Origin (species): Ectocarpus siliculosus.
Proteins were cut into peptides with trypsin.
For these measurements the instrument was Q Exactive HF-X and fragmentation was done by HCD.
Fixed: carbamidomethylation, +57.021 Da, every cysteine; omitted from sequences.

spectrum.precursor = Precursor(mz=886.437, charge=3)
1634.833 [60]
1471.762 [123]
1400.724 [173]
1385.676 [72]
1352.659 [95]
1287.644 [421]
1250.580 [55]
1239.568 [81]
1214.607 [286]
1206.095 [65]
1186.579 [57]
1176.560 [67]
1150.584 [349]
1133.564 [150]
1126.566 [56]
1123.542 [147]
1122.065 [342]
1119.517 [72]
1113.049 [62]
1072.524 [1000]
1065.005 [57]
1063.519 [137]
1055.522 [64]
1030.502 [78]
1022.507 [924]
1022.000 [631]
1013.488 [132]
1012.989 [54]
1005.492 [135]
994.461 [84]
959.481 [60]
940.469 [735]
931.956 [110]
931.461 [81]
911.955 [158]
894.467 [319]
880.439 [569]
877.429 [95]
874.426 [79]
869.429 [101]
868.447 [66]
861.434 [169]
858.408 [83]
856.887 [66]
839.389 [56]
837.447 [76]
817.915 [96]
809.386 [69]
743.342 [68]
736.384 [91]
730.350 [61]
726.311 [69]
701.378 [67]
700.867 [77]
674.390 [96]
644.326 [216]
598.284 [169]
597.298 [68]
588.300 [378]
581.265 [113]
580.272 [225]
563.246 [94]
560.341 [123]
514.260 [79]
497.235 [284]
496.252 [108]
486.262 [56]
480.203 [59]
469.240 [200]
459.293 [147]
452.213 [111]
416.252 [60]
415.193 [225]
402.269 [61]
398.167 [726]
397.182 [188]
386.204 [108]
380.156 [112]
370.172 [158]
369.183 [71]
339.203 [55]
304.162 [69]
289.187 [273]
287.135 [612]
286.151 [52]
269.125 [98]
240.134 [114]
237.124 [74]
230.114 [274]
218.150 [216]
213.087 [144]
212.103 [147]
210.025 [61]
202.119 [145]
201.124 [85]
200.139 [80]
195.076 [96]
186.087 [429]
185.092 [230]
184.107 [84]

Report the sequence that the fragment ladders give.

From precursor m/z 886.437 and charge 3+, the neutral mass comes to 2656.289 Da.

y ladder (C-terminus first), start = water + proton (19.018):
y2 218.150: +199.132 = a gap consistent with A + K
y3 289.187: +71.037 = A
y4 402.269: +113.082 = L/I
y5 459.293: +57.024 = G
y6 560.341: +101.048 = T
y7 674.390: +114.049 = N
y8 837.447: +163.057 = Y
y9 894.467: +57.020 = G
y11 1150.584: +256.117 = tentatively Q + Q
y12 1287.644: +137.060 = H
y13 1400.724: +113.080 = L/I
y14 1471.762: +71.038 = A
y15 1634.833: +163.071 = Y
Interval from the last y ion to the full peptide (MH+): 1022.46 = an unresolved gap

Stepping through the b ions from the N-terminus, beginning from a proton (1.007):
b2 230.114: +229.107 = a gap consistent with Q + T
b3 287.135: +57.021 = G
b4 415.193: +128.058 = Q
b5 514.260: +99.067 = V

The complement of y 1634.833 lies 509.21 from b 514.260: an unresolved gap

From these steps alone: [229.107 Da]GQV[509.21 Da]YALH[256.117 Da]GYNTGLA[199.132 Da]. Read L as L or I.

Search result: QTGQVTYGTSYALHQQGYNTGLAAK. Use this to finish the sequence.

229.107 Da is QT, whose residues add up to 229.106.
509.21 Da is TYGTS, whose residues add up to 509.212.
256.117 Da is QQ, whose residues add up to 256.117.
199.132 Da is AK, whose residues add up to 199.132.
Total: 2656.288 Da calculated, 2656.289 Da from the precursor.

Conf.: 99%
Labelled peaks:
y2: 218.150
y3: 289.187
y4: 402.269
y5: 459.293
y6: 560.341
y7: 674.390
y8: 837.447
y9: 894.467
y11: 1150.584
y12: 1287.644
y12^2+: 644.326
y13: 1400.724
y13^2+: 700.867
y14: 1471.762
y14^2+: 736.384
y15: 1634.833
y15^2+: 817.915
y16^2+: 861.434
y17^2+: 911.955
y18^2+: 940.469
y19^2+: 1022.000
y20^2+: 1072.524
y21^2+: 1122.065
y23^2+: 1214.607
b2: 230.114
b3: 287.135
b4: 415.193
b5: 514.260
y2-H2O: 200.139
y2-NH3: 201.124
y10-NH3: 1005.492
y11-NH3: 1133.564
y18-H2O^2+: 931.461
y18-NH3^2+: 931.956
y19-H2O^2+: 1012.989
y19-NH3^2+: 1013.488
y20-H2O^2+: 1063.519
y21-H2O^2+: 1113.049
y23-NH3^2+: 1206.095
b2-H2O: 212.103
b2-NH3: 213.087
b3-H2O: 269.125
b4-H2O: 397.182
b4-NH3: 398.167
b5-H2O: 496.252
b5-NH3: 497.235
b6-H2O: 597.298
b6-NH3: 598.284
b12-H2O: 1239.568
b13-H2O: 1352.659
b15-H2O^2+: 809.386
b21-H2O^2+: 1119.517
b22-NH3^2+: 1176.560
a2: 202.119
precursor-H2O^3+: 880.439
GQ internal: 186.087
TGQV internal: 386.204
y19^2+ iso1: 1022.507